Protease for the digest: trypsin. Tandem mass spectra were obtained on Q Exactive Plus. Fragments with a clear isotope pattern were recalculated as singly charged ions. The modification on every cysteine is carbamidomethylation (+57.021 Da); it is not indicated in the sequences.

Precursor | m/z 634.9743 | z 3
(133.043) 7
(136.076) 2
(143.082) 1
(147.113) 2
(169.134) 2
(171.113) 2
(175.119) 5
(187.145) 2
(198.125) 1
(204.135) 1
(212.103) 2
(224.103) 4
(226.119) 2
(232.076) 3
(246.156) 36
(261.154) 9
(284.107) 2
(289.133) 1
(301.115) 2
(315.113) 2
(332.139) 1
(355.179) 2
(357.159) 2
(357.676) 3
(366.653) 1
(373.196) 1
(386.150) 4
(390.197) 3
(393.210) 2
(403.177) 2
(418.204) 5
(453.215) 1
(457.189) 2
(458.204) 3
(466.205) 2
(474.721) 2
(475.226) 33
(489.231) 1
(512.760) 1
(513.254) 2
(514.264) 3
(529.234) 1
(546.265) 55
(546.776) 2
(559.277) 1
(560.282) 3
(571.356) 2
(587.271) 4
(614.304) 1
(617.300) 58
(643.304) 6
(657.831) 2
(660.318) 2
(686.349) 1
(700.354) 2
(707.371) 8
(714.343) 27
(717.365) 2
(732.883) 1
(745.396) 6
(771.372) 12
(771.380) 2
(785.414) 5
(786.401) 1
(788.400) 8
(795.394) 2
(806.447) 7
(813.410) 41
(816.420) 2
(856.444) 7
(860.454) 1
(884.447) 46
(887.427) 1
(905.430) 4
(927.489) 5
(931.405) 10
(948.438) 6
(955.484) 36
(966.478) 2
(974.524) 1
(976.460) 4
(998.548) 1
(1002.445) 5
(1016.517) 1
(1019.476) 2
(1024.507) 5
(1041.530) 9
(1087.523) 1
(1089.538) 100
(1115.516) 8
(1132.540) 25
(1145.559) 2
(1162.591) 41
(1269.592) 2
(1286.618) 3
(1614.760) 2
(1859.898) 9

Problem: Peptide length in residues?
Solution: Its length is 18 residues.

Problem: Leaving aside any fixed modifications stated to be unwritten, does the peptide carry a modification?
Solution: Yes, the peptide carries carbamylation on K11.

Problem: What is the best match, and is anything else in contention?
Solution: ERLDEAVAACK(carb)AAGGDAR
P(correct): 0.90
Lower-ranked matches: none in contention

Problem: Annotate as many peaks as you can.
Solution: imm(C(cam)) (133.043) | internal AA (143.082) | internal AV (171.113) | y_1+ (175.119) | internal AC (232.076) | y_2+ (246.156) | internal AGGD (301.115) | internal CK(carb) (332.139) | b_6++ (357.676) | internal ACK(carb) (403.177) | y_4+ (418.204) | y_5-NH3+ (458.204) | y_9-NH3++ (466.205) | y_9++ (474.721) | y_5+ (475.226) | b_4+ (514.264) | y_6-NH3+ (529.234) | y_6+ (546.265) | y_7+ (617.300) | b_5+ (643.304) | a_6+ (686.349) | b_6+ (714.343) | y_8-NH3+ (771.372) | a_7+ (785.414) | y_8+ (788.400) | b_7-H2O+ (795.394) | b_7+ (813.410) | b_8+ (884.447) | a_9+ (927.489) | y_9-NH3+ (931.405) | y_9+ (948.438) | b_9+ (955.484) | y_10-NH3+ (1002.445) | y_10+ (1019.476) | a_10+ (1087.523) | b_10+ (1115.516) | b_11-NH3+ (1269.592) | b_11+ (1286.618)

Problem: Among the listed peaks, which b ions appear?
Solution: b4, b5, b6, b7, b8, b9, b10 and b11.

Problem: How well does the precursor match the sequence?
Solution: m/z (calc) = 634.9744; error = -0.2 ppm.